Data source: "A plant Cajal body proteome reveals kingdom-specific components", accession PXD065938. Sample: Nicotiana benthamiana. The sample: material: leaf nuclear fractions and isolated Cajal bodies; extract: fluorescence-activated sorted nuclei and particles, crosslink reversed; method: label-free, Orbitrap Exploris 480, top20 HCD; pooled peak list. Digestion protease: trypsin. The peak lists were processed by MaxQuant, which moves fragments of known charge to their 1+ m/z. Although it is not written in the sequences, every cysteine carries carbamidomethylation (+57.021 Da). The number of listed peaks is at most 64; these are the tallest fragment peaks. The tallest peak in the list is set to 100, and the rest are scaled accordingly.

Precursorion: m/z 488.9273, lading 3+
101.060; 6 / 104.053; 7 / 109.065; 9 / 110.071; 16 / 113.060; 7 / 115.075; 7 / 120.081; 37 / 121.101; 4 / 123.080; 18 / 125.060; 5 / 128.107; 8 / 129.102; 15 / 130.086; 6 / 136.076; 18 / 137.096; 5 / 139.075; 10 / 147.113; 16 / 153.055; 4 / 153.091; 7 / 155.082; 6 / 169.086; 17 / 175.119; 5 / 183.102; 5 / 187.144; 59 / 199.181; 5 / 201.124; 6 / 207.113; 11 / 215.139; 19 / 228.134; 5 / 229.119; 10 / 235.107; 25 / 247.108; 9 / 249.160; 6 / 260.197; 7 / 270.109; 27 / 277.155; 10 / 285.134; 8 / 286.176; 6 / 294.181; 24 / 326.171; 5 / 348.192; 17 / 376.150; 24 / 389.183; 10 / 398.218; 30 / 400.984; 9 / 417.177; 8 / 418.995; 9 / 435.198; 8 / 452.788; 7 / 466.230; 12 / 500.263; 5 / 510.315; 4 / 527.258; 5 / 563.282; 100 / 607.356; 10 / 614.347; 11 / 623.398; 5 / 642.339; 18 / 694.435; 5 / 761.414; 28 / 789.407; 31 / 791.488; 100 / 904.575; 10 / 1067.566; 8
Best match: IFHPFFLPGDFK, 99%
Modified residues: none; Formula: C76H101N15O15; Theoretical neutral mass: 1463.7602 Da; Intensity explained: 41%; Protein match: LOW QUALITY PROTEIN: nucleolar protein 6-like (LOC107769877, A0A1S3XY25); Measured neutral mass: 1463.760 Da
Fragment matches: 110.071 [H immonium]; 120.081 [F immonium]; 129.102 [y1-H2O]; 130.086 [y1-NH3]; 147.113 [y1]; 270.109 [PGD internal]; 277.155 [y2-NH3]; 294.181 [y2]; 398.218 [b3]; 417.177 [PGDF internal]; 466.230 [y4]; 563.282 [y5]; 614.347 [a5]; 642.339 [b5]; 761.414 [a6]; 789.407 [b6]